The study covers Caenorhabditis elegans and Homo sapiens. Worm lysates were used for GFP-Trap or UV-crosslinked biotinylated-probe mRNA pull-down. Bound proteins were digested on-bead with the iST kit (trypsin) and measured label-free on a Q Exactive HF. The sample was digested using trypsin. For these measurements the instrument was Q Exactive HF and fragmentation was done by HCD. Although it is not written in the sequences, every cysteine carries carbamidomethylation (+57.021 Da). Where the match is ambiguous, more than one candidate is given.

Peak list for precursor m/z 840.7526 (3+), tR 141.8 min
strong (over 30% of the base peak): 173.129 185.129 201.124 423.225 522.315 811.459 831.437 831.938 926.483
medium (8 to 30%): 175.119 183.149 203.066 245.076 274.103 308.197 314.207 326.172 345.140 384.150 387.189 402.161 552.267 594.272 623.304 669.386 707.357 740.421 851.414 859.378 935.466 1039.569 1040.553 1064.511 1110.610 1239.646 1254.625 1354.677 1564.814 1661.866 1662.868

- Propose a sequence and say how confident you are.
  ALSDAGGTDAPPIDEAIDAAFPLHR
ID confidence: confident, 99%
Alternative assignments: nothing close

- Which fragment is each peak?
  173.129 [int LS-CO]; 175.119 [y_1+]; 185.129 [b_2+]; 201.124 [int LS]; 203.066 [int SD]; 245.076 [int DE]; 274.103 [int SDA]; 308.197 [int PPI]; 326.172 [int PID]; 345.140 [int GTDA]; 387.189 [b_4+]; 423.225 [int PPID]; 522.315 [y_4+]; 552.267 [int PPIDE]; 623.304 [int PPIDEA]; 669.386 [y_5+]; 740.421 [y_6+]; 811.459 [y_7+]; 831.437 [y_15++]; 831.938 [y_15++ iso1]; 859.378 [b_10+]; 926.483 [y_8+]; 1039.569 [y_9+]; 1110.610 [y_10+]; 1239.646 [y_11+]; 1354.677 [y_12+]; 1564.814 [y_14+]; 1661.866 [y_15+]; 1662.868 [y_15+ iso1]